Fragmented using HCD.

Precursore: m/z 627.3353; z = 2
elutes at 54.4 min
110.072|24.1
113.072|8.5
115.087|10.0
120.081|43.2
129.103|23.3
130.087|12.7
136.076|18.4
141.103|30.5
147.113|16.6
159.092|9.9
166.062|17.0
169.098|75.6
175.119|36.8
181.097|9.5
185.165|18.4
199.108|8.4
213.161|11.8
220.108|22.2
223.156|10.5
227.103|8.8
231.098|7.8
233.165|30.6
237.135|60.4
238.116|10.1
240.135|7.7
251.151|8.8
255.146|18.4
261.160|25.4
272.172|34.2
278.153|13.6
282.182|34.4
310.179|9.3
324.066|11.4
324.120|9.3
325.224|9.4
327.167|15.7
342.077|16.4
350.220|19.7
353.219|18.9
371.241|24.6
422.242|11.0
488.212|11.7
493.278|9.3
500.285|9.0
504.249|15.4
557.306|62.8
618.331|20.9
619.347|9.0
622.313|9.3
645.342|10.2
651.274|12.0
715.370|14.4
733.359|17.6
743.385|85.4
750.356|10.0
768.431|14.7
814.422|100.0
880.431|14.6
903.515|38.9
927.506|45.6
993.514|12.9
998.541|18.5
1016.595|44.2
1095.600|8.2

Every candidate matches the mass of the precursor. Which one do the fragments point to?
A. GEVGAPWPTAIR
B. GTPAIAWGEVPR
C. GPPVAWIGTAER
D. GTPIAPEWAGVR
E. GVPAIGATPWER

Selected: B, GTPAIAWGEVPR. The counts of b and y ions that match are 1 for A, 11 for B, 2 for C, 4 for D and 1 for E.

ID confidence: high, 99%
Peak identities:
mz,ion
814.422,y7
743.385,y6
557.306,y5
927.506,y8
175.119,y1
282.182,internal-PAI
272.172,y2
371.241,y3
618.331,precursor-H2O++
353.219,internal-PAIA
998.541,y9
255.146,y2-NH3
327.167,b4
422.242,b5-H2O
238.116,b3-H2O
159.092,immonium W
493.278,b6-H2O
500.285,y4
1095.600,y10